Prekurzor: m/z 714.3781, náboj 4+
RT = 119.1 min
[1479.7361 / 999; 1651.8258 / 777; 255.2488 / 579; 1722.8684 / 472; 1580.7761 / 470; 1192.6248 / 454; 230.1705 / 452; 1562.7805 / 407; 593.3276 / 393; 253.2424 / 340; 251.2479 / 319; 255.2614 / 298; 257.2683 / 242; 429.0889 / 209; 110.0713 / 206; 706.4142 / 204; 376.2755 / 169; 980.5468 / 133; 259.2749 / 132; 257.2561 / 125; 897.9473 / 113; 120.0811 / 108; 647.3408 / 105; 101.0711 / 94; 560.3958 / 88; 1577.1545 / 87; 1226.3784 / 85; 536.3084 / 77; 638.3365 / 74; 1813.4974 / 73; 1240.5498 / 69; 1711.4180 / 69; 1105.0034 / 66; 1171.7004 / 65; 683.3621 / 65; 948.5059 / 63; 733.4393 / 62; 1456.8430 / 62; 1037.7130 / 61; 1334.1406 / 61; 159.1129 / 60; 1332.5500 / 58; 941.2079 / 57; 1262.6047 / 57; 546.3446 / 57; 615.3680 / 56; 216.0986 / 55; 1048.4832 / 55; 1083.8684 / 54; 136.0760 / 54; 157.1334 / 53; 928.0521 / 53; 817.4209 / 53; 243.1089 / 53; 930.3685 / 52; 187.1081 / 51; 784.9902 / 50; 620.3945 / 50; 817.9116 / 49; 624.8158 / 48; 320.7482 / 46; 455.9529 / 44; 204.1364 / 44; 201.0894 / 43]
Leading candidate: (+229.16)-DDK(+229.16)YPDTADTAAAINQLGC(+57.02)K(+229.16)
How sure: 0.99
Lower-ranked matches: none in contention
Formula: C114[13C]12H203N28[15N]3O41S
Precursor mass error: +1.6 ppm
Share of listed intensity explained: 54%
Source protein: Zgc:162944 (A0A3Q2GQL0)
Order not fixed by the main ion series: D1-Y4, P5-D6, A8-D9, A13-I14, N15-Q16
Peak annotations: 101.0711 -> immonium Q; 136.0760 -> immonium Y; 230.1705 -> tag ion; 243.1089 -> internal-NQ; 376.2755 -> y1; 536.3084 -> y2; 593.3276 -> y3; 638.3365 -> b7-H2O++; 647.3408 -> b7++; 706.4142 -> y4; 948.5059 -> y6; 980.5468 -> b4; 1192.6248 -> b6; 1479.7361 -> b9; 1562.7805 -> b10-H2O; 1580.7761 -> b10; 1651.8258 -> b11; 1722.8684 -> b12

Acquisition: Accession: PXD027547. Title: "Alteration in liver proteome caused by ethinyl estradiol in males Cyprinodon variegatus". Organism of origin: Cyprinodon variegatus. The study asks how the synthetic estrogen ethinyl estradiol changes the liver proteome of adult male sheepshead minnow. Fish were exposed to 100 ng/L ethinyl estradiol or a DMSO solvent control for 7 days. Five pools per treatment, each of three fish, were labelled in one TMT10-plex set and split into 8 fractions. Sample details: run type: fraction series; material: liver; sex: male; TMT mix: 5 ethinyl estradiol 100 ng/L pools and 5 solvent control (DMSO) pools; time: 7 days exposure. The protease used was trypsin. Spectra were acquired on LTQ Orbitrap Elite.